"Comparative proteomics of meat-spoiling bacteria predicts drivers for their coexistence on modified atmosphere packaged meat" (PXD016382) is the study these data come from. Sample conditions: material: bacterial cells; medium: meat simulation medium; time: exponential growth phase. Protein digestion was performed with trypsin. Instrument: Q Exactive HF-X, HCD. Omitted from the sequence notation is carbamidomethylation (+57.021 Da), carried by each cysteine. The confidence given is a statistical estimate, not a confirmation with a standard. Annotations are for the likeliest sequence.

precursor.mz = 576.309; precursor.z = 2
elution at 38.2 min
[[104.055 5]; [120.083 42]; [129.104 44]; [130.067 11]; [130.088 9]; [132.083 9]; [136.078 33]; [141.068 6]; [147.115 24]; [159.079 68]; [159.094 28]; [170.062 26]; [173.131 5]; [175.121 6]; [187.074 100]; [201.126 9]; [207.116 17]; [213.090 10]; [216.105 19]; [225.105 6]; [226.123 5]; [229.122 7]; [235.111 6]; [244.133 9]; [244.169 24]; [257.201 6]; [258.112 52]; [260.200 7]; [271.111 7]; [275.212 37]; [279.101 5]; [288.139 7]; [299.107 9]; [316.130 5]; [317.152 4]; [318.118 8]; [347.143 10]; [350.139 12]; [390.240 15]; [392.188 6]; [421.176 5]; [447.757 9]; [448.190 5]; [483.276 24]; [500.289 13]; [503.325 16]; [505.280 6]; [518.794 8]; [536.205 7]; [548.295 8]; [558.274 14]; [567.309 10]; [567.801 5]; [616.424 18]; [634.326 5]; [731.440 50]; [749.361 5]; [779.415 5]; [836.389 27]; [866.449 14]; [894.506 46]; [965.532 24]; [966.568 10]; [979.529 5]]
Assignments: y1 at 147.115; y2 at 275.212; y3 at 390.240; y4 at 503.325; y6 at 731.440; y7 at 894.506; y7++ at 447.757; y8++ at 483.276; y9++ at 518.794; b2 at 187.074; b3 at 258.112; b4 at 421.176; b5 at 536.205; y1-H2O at 129.104; y1-NH3 at 130.088; y2-H2O at 257.201; a2 at 159.079; parent-H2O++ at 567.309; parent-NH3++ at 567.801; int DI-CO at 201.126; int AY-CO at 207.116; int DI at 229.122; int AY at 235.111; int DK at 244.133; int YD at 279.101; int AYD at 350.139; int YDI at 392.188; immonium Y at 136.078
Ranked matches:
- DAAYDIIDKK - 0.99
Modifications: none
Formula: C51H82N12O18
Calculated monoisotopic mass: 1150.5870 Da
Share of listed intensity explained: 61%
Species: Brochothrix thermosphacta
Precursor neutral mass: 1150.603 Da